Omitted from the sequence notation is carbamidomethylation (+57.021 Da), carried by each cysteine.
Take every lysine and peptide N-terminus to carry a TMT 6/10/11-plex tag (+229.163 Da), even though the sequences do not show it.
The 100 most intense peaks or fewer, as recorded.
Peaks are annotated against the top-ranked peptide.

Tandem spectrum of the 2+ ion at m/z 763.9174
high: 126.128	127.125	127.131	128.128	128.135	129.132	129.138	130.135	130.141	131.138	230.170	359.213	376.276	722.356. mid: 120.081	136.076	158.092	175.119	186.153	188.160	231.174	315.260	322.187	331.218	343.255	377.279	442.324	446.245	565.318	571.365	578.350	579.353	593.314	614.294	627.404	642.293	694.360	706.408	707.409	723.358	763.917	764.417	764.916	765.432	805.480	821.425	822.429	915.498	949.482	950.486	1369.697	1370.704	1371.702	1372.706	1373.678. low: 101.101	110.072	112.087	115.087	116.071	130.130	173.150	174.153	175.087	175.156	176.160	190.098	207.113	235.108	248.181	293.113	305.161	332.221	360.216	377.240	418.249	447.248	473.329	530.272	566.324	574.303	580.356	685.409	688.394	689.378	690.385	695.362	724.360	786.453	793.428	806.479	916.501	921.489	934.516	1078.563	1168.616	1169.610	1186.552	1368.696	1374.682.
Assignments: whole tag 230.170 | reporter 130.135 | reporter 127.131 | reporter 127.125 | reporter 130.141 | reporter 126.128 | reporter 128.128 | reporter 128.135 | reporter 129.138 | reporter 129.132 | reporter 131.138 | y_1 376.276 | b_4 722.356 | b_1 359.213 | precursor++ isotope 764.417 | b_4 isotope 723.358 | a_1 331.218 | precursor++ 2nd isotope 764.916 | y_2 578.350 | precursor++ 763.917 | b_5 821.425 | whole tag isotope 231.174 | b_2 446.245 | b_6 949.482 | b_3 593.314 | immonium F 120.081 | a_3 565.318 | y_2 isotope 579.353 | y_3 706.408 | a_4 694.360 | b_5 isotope 822.429 | y_1 isotope 377.279 | y_4 805.480 | y_3 isotope 707.409 | b_6 isotope 950.486 | y_3-NH3 689.378 | b_4 2nd isotope 724.360 | a_5 793.428 | b_1 isotope 360.216 | a_4 isotope 695.362 | y_4 isotope 806.479 | y_3-NH3 isotope 690.385 | a_1 isotope 332.221 | a_2 418.249 | b_2 isotope 447.248 | y_7 1168.616 | y_7 isotope 1169.610 | y_5 934.516 | a_6 921.489 | a_3 isotope 566.324 | y_3-H2O 688.394 | y_2 2nd isotope 580.356 | reporter 130.130
Proposed peptide: ESFEVQW[Oxidation]K
Confidence in the match: 90%
Modified residues: oxidation on W7
Formula: C65[13C]8H109N13[15N]2O20
Error: +1.3 ppm
Intensity explained: 80%
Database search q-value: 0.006
Protein match: Titin (Ttn, A2ASS6)

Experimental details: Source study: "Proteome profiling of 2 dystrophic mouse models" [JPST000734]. The sample originates from Mus musculus. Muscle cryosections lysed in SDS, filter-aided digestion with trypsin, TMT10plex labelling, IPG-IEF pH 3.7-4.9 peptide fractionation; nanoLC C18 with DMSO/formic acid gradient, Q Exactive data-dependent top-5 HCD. Recorded for this sample: strain: C57BL/6 background; material: tibialis anterior muscle; health: mixed: healthy and Duchenne muscular dystrophy models; time: 80 weeks of age; multiplexed genotypes: wild type, mdx, mdx52 (3 mice each); fraction: IEF fraction 47. Enzymatic digestion was performed using trypsin. Fragment spectra were generated by HCD and measured on Q Exactive.